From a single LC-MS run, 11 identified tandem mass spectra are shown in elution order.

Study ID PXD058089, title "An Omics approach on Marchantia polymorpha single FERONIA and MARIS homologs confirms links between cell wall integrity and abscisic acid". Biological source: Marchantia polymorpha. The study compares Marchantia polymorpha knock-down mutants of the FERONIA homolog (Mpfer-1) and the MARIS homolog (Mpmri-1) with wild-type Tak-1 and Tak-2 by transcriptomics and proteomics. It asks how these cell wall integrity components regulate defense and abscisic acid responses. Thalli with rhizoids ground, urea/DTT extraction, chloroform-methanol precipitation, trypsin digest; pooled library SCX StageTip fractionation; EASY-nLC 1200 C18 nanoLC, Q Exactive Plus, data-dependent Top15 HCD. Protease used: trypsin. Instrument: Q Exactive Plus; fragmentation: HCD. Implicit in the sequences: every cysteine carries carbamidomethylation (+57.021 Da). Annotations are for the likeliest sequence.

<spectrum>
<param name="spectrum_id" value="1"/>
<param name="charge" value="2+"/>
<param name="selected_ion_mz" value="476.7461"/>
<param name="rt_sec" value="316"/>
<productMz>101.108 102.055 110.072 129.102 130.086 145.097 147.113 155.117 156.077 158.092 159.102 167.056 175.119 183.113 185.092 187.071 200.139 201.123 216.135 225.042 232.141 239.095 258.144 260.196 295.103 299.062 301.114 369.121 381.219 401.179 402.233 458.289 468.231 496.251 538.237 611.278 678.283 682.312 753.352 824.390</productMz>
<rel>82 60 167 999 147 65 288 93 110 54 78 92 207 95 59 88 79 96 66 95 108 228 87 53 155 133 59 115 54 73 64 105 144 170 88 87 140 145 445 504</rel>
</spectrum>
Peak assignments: 175.119: y1, 496.251: y4, 611.278: y5, 682.312: y6, 753.352: y7, 824.390: y8, 200.139: b2, 158.092: y1-NH3, 183.113: b2-NH3, 101.108: a1, 468.231: precursor-NH3(2+)
Peptide matches:
1) KAAADSAYR (confident)
Bonds covered: 6 of 8
Protein's organism: Marchantia polymorpha
Observed mass: 951.478 Da

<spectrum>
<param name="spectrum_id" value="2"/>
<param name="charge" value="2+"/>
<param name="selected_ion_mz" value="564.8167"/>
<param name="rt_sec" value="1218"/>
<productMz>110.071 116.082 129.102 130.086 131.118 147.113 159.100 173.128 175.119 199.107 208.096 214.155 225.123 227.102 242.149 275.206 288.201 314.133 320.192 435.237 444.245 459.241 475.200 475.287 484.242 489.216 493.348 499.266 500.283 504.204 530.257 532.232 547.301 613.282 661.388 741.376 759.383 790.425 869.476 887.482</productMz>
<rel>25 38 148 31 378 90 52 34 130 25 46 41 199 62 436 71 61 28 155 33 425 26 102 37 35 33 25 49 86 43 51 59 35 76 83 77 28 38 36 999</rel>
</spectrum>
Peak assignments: 147.113: y1, 275.206: y2, 475.287: y4, 661.388: y6, 790.425: y7, 887.482: y8, 444.245: y8(2+), 242.149: b2, 129.102: y1-H2O, 130.086: y1-NH3, 869.476: y8-H2O, 435.237: y8-H2O(2+), 499.266: y9-H2O(2+), 225.123: b2-NH3, 214.155: a2, 199.107: PE-CO internal, 227.102: PE internal, 314.133: PES internal, 484.242: PESVA internal, 613.282: PESVAE internal
Peptide matches:
1) LQPESVAEKK (confident)
Bonds covered: 6 of 9
Observed mass: 1127.619 Da

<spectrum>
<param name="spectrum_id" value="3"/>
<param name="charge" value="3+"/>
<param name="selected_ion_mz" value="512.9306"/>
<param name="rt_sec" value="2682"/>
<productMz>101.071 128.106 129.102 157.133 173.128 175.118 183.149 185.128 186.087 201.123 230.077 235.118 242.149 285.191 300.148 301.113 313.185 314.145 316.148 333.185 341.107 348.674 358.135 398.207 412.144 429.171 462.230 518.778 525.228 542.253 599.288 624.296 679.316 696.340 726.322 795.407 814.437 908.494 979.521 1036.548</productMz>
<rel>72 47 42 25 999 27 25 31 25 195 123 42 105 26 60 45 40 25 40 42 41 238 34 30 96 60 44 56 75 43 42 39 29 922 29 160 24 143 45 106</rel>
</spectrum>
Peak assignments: 175.118: y1, 333.185: y3, 462.230: y4, 599.288: y5, 300.148: y5(2+), 696.340: y6, 348.674: y6(2+), 795.407: y7, 398.207: y7(2+), 908.494: y8, 979.521: y9, 1036.548: y10, 518.778: y10(2+), 201.123: b2, 316.148: b3, 679.316: y6-NH3, 173.128: a2, 157.133: AL-CO internal, 185.128: AL internal, 186.087: NA internal, 230.077: DN internal, 235.118: PH internal, 242.149: GAL internal, 301.113: DNA internal, 313.185: AGAL internal, 314.145: NAGA internal, 358.135: DNAG internal
Peptide matches:
1) TVDNAGALVPHEASR (confident)
Bonds covered: 11 of 14
Observed mass: 1535.770 Da

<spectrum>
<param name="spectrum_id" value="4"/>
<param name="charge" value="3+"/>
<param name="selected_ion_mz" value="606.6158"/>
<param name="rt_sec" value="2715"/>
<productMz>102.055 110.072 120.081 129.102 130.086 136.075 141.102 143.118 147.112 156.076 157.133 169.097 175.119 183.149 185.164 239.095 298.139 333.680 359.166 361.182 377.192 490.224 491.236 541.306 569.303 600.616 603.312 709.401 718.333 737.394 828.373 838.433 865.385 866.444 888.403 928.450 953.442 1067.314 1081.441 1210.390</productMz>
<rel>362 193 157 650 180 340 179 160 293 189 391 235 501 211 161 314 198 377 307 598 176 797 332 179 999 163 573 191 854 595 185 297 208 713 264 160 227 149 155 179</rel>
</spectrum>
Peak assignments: 175.119: y1, 361.182: y3, 490.224: y4, 603.312: y5, 718.333: y6, 1081.441: y9, 359.166: b3, 569.303: b5, 333.680: b6(2+), 737.394: b7, 866.444: b8, 888.403: y8-CH4SO, 541.306: a5, 709.401: a7, 600.616: precursor-H2O(3+), 141.102: PA-CO internal, 169.097: PA internal, 298.139: PAE internal, 102.055: immonium E
Peptide matches:
1) SDRPLPAESM[Oxidation]DLEGER (confident)
Bonds covered: 10 of 15
Protein's organism: Marchantia polymorpha
Observed mass: 1816.826 Da

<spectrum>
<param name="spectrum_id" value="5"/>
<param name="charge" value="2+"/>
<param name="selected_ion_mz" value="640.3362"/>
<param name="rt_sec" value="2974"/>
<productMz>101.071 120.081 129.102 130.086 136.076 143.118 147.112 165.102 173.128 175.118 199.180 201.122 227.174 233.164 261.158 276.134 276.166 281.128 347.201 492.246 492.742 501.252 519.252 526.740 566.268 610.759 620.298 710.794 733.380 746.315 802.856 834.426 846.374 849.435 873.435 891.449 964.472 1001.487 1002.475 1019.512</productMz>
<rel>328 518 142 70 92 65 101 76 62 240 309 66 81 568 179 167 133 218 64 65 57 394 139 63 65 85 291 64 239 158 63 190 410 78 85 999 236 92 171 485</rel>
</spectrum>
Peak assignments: 175.118: y1, 276.166: y2, 519.252: y4, 620.298: y5, 733.380: y6, 834.426: y7, 891.449: y8, 1019.512: y9, 261.158: b2, 873.435: y8-H2O, 1001.487: y9-H2O, 1002.475: y9-NH3, 501.252: y9-H2O(2+), 233.164: a2, 276.134: FQ internal, 101.071: immonium Q, 120.081: immonium F
Peptide matches:
1) IFQGTLTNETR (confident)
Bonds covered: 8 of 10
Protein's organism: Marchantia polymorpha
Observed mass: 1278.658 Da

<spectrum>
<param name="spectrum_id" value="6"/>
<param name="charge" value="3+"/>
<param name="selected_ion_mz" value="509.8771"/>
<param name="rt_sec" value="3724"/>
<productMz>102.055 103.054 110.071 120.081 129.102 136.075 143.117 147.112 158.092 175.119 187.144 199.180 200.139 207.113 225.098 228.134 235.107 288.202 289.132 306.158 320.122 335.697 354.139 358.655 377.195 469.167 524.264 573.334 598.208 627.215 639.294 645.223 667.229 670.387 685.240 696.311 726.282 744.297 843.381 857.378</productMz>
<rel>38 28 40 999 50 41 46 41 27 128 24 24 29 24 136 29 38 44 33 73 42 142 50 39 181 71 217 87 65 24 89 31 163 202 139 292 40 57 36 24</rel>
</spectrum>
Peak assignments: 175.119: y1, 306.158: y2, 377.195: y3, 524.264: y4, 639.294: y5, 696.311: y6, 843.381: y7, 225.098: b2, 354.139: b3, 469.167: b4, 598.208: b5, 685.240: b6, 158.092: y1-NH3, 289.132: y2-NH3, 667.229: b6-H2O, 207.113: SF-CO internal, 235.107: SF internal, 320.122: FGD internal, 102.055: immonium E, 110.071: immonium H, 120.081: immonium F
Peptide matches:
1) SHEDESFGDFAMR (confident)
Bonds covered: 11 of 12
Observed mass: 1526.609 Da

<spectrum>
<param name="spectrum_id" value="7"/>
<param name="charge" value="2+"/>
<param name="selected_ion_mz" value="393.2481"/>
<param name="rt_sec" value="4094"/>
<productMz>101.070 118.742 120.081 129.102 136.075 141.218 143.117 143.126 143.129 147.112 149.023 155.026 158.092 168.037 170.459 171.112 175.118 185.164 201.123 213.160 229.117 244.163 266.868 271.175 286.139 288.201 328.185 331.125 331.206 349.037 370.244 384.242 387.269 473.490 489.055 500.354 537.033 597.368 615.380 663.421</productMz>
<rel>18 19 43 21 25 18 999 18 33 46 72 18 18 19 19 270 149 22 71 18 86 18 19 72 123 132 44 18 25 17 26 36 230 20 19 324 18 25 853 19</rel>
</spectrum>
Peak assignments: 175.118: y1, 288.201: y2, 387.269: y3, 500.354: y4, 615.380: y5, 171.112: b2, 286.139: b3, 158.092: y1-NH3, 271.175: y2-NH3, 370.244: y3-NH3, 597.368: y5-H2O, 143.117: a2, 384.242: precursor-H2O(2+), 185.164: LV-CO internal, 201.123: LD-CO internal, 213.160: LV internal, 229.117: LD internal, 328.185: DLV internal
Peptide matches:
1) GLDLVIR (confident)
Bonds covered: 5 of 6
Observed mass: 784.482 Da

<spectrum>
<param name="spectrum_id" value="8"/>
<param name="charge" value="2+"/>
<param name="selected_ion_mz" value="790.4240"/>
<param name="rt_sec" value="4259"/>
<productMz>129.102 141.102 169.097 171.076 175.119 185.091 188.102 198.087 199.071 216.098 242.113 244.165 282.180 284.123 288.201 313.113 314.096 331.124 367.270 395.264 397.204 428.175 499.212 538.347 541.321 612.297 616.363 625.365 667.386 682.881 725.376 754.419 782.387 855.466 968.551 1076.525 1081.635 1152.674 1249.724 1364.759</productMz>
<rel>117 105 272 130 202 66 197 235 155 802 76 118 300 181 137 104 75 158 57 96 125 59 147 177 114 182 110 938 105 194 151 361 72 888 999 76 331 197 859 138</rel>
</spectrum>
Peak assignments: 175.119: y1, 288.201: y2, 538.347: y4, 667.386: y5, 754.419: y6, 855.466: y7, 968.551: y8, 1081.635: y9, 541.321: y9(2+), 1152.674: y10, 1249.724: y11, 625.365: y11(2+), 1364.759: y12, 682.881: y12(2+), 216.098: b2, 331.124: b3, 428.175: b4, 499.212: b5, 612.297: b6, 725.376: b7, 616.363: y11-H2O(2+), 198.087: b2-H2O, 199.071: b2-NH3, 313.113: b3-H2O, 314.096: b3-NH3, 188.102: a2, 141.102: PA-CO internal, 169.097: PA internal, 282.180: PAL internal, 284.123: DPA internal, 395.264: PALL internal
Peptide matches:
1) NTDPALLTSEHILR (confident)
Bonds covered: 11 of 13
Observed mass: 1578.833 Da

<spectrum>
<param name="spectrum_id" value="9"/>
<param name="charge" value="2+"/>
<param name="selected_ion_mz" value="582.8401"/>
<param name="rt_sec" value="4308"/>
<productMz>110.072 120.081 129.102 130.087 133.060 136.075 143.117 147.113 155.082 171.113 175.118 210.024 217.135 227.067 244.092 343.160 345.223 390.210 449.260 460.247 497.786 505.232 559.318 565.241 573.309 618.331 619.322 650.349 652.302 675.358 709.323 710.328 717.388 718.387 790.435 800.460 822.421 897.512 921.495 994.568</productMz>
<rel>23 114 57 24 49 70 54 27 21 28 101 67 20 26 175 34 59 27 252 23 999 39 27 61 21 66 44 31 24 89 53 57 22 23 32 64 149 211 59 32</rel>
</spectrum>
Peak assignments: 175.118: y1, 345.223: y3, 460.247: y4, 559.318: y5, 800.460: y8, 897.512: y9, 449.260: y9(2+), 994.568: y10, 497.786: y10(2+), 171.113: b2, 143.117: a2, 155.082: PG internal
Peptide matches:
1) GLPPGALVDVAR (confident)
Bonds covered: 7 of 11
Protein's organism: Marchantia polymorpha
Observed mass: 1163.666 Da
Probably mixed in: DQVFGPFAQR (2+, m/z 582.79): 244.092: b2, 343.160: b3, 618.331: y5, 675.358: y6, 822.421: y7, 921.495: y8

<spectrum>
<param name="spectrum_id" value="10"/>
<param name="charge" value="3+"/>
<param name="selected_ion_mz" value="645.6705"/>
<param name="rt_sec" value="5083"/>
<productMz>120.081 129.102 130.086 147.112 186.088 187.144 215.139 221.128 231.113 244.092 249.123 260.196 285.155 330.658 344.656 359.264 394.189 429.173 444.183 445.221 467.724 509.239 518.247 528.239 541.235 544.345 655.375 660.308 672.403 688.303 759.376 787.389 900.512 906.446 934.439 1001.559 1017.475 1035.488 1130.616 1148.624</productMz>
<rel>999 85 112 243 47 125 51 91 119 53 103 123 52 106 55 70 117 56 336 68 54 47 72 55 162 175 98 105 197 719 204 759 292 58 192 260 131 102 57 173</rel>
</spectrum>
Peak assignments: 147.112: y1, 260.196: y2, 359.264: y3, 544.345: y5, 672.403: y6, 900.512: y8, 1001.559: y9, 1148.624: y10, 444.183: b4, 541.235: b5, 688.303: b6, 344.656: b6(2+), 394.189: b7(2+), 934.439: b8, 467.724: b8(2+), 1035.488: b9, 518.247: b9(2+), 129.102: y1-H2O, 130.086: y1-NH3, 655.375: y6-NH3, 1130.616: y10-H2O, 1017.475: b9-H2O, 509.239: b9-H2O(2+), 660.308: a6, 906.446: a8, 186.088: QG internal, 187.144: TL-CO internal, 215.139: TL internal, 221.128: FT-CO internal, 231.113: FT-H2O internal, 244.092: DQ internal, 249.123: FT internal, 285.155: GQV internal, 429.173: DQGQ internal, 120.081: immonium F
Peptide matches:
1) DRGDPFVFTLDQGQVIK (confident)
Bonds covered: 11 of 16
Protein's organism: Marchantia polymorpha
Observed mass: 1933.990 Da

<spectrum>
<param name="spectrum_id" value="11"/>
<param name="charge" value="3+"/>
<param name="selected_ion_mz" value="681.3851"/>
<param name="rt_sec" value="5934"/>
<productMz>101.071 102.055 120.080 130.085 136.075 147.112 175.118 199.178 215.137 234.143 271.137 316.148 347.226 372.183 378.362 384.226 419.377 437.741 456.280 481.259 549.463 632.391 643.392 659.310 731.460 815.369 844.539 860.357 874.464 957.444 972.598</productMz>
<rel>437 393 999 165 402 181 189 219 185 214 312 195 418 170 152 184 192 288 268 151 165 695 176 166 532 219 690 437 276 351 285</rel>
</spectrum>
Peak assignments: 147.112: y1, 234.143: y2, 347.226: y3, 632.391: y6, 731.460: y7, 844.539: y8, 972.598: y9, 271.137: b3, 384.226: b4, 957.444: b9, 130.085: y1-NH3, 316.148: LSD internal, 101.071: immonium Q, 102.055: immonium E
Peptide matches:
1) AAQLSDLEEIQLVTAILSK (confident)
Bonds covered: 10 of 18
Protein's organism: Marchantia polymorpha
Observed mass: 2041.133 Da